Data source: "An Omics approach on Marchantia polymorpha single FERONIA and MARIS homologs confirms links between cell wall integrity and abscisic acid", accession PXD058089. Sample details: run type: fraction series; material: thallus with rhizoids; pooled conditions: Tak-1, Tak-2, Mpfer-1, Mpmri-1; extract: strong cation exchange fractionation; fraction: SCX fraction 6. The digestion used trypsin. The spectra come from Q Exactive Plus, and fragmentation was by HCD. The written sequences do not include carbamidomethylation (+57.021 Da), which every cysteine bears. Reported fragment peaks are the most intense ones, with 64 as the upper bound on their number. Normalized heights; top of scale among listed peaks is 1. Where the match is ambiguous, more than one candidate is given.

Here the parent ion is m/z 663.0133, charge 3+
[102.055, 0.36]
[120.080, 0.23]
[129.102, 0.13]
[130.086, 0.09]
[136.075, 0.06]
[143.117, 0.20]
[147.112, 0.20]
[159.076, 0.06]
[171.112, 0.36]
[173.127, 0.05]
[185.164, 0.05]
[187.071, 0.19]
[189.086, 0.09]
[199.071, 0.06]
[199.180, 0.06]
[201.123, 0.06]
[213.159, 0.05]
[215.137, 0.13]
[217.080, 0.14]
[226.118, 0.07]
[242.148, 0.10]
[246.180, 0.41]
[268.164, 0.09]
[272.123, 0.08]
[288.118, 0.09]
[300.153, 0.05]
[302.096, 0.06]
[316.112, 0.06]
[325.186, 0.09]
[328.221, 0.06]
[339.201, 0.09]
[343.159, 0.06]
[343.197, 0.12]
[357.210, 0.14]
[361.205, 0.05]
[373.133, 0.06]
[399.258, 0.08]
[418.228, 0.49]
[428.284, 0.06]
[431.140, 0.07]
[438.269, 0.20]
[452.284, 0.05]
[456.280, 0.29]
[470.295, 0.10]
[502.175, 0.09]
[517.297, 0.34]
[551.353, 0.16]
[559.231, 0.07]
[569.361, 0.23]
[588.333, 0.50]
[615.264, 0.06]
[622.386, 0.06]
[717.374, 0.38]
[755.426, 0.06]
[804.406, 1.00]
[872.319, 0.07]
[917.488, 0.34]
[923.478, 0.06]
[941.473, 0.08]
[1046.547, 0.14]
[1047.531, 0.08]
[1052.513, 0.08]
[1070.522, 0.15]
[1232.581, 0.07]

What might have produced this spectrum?
VAATLIADGEELSEAVGDVK
Certainty: high

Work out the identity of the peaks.
102.055 imm. E; 129.102 y1-18; 130.086 y1-17; 143.117 a2; 147.112 y1; 159.076 int. AD-28; 171.112 b2; 173.127 int. LS-28; 187.071 int. AD; 189.086 int. SE-28; 199.071 int. SE-18; 201.123 int. LS; 215.137 int. TL; 217.080 int. SE; 242.148 b3; 246.180 y2; 272.123 int. VGD; 288.118 int. SEA; 300.153 int. IAD; 302.096 int. DGE; 316.112 int. GEE; 325.186 b4-18; 328.221 int. TLI; 343.159 int. AVGD; 343.197 b4; 357.210 int. AATL; 361.205 y3; 373.133 int. ADGE; 399.258 int. ATLI; 418.228 y4; 428.284 a5; 431.140 int. DGEE; 438.269 b5-18; 456.280 b5; 517.297 y5; 551.353 b6-18; 569.361 b6; 588.333 y6; 622.386 b7-18; 717.374 y7; 755.426 b8; 804.406 y8; 917.488 y9; 923.478 b10-18; 1052.513 b11-18; 1070.522 b11

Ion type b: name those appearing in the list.
b2, b3, b4, b5, b6, b8 and b11.